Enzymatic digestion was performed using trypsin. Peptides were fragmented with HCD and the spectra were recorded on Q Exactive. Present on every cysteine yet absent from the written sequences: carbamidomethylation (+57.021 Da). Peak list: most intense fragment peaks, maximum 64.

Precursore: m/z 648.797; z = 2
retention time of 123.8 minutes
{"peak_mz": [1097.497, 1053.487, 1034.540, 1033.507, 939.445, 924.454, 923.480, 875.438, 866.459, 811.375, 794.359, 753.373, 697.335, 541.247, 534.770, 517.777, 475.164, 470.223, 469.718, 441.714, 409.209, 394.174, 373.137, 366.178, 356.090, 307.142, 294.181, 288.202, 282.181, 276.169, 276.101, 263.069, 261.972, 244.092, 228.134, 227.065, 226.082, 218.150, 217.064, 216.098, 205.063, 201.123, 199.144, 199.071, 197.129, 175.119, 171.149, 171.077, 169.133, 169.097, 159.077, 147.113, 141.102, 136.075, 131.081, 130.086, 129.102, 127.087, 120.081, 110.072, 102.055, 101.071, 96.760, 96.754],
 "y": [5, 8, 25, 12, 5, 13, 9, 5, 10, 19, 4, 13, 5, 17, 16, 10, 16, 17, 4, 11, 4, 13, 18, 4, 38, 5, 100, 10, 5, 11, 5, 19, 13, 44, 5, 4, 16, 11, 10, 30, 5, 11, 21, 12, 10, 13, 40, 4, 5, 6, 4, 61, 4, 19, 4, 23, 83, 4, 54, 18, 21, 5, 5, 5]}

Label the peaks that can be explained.
y1 = 147.113, y2 = 307.142, y3 = 394.174, y4 = 541.247, y6 = 697.335, y7 = 811.375, y8 = 924.454, y9 = 1053.487, b2 = 244.092, b3 = 373.137, y1-18 = 129.102, y1-17 = 130.086, y7-17 = 794.359, b2-18 = 226.082, b2-17 = 227.065, a2 = 216.098, imm E = 102.055, imm F = 120.081

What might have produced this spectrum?
  NEEINGVFSCK (confidence 99%)

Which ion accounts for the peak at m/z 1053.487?
That peak, m/z 1053.487, is y9: the last 9 residues (EINGVFSCK), charge 1+.